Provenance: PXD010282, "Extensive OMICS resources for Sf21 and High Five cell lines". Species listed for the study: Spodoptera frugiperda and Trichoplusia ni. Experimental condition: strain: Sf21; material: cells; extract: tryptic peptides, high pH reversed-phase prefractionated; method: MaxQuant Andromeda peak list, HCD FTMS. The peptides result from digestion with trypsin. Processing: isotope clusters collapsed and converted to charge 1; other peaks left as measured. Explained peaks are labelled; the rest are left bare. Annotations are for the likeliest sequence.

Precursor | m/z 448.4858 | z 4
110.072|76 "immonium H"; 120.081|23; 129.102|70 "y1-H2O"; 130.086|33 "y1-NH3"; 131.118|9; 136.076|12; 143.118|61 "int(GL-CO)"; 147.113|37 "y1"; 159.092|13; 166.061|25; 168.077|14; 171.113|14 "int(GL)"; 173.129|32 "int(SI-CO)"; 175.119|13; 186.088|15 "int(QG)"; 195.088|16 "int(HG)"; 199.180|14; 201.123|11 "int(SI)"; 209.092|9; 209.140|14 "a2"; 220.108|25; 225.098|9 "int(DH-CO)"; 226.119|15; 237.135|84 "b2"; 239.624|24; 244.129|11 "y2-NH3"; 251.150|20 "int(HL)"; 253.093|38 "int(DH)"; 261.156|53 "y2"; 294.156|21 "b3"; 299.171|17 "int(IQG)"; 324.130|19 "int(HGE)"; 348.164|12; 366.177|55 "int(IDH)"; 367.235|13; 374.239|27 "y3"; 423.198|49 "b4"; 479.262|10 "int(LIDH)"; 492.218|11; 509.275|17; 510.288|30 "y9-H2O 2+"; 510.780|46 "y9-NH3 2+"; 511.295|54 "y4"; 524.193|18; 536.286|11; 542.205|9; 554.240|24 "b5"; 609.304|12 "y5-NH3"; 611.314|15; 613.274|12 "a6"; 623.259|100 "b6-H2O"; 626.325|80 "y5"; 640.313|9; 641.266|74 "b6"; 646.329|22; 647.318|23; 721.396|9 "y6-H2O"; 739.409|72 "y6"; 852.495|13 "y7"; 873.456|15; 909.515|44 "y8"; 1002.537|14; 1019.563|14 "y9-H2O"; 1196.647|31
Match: VHGEMSIQGLIDHLNK
Certainty: 99%
Chemical formula: C77H127N23O24S | Calculated monoisotopic mass: 1789.9145 Da | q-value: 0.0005 | Precursor neutral mass: 1789.914 Da